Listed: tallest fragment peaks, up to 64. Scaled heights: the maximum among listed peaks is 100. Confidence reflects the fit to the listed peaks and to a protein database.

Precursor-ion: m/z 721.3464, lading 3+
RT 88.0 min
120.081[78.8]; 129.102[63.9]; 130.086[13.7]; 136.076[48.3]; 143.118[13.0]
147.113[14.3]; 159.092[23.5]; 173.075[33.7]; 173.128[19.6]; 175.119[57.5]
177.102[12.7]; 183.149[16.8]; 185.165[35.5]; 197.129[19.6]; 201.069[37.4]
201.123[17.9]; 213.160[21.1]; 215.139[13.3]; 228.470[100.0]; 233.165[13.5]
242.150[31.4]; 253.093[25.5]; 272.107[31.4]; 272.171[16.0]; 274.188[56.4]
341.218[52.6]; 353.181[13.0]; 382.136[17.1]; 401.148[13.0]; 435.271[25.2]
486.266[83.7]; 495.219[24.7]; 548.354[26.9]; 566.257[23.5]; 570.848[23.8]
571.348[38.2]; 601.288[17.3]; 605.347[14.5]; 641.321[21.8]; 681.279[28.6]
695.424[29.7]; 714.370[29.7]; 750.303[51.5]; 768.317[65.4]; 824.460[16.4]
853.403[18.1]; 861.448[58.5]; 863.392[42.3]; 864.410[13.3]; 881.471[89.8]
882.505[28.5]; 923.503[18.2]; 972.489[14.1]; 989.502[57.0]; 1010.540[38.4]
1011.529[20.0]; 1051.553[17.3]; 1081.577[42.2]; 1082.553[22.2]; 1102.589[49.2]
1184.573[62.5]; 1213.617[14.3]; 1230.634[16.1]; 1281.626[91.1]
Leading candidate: HDELADSLPCAEGEFIFLR (prob. 99%)
Explained intensity: 43%; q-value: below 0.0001; Protein's organism: Homo sapiens; Observed mass: 2161.017 Da; Order not shown by the fragments: H1-D2, E12-G13, F17-L18
Annotation: [(120.08, "imm. F"), (173.08, "internal PC-CO"), (173.13, "internal SL-CO"), (175.12, "y1+"), (201.07, "internal PC"), (201.12, "internal SL"), (253.09, "b2+"), (272.11, "internal PCA"), (382.14, "b3+"), (401.15, "internal PCAE"), (435.27, "y3+"), (495.22, "b4+"), (548.35, "y4+"), (566.26, "b5+"), (641.32, "y11++"), (681.28, "b6+"), (695.42, "y5+"), (750.30, "b7-H2O+"), (768.32, "b7+"), (824.46, "y6+"), (863.39, "b8-H2O+"), (1010.54, "y8+"), (1081.58, "y9+"), (1184.57, "y10+"), (1281.63, "y11+")]

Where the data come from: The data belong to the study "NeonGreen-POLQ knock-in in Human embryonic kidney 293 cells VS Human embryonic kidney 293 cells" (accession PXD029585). In terms of species, the sample is from Homo sapiens. Nuclear extracts (5 mg) immunoprecipitated with mNeonGreen-Trap magnetic agarose beads, on-bead trypsin/LysC digestion, C18 StageTip desalting; label-free nanoLC-MS/MS on Orbitrap Exploris 480. Experimental condition: strain: HEK-293T; material: nuclear extract; extract: mNeonGreen-Trap immunoprecipitation. Proteolysis was carried out with trypsin. Peptides were fragmented with HCD and the spectra were recorded on Orbitrap Exploris 480.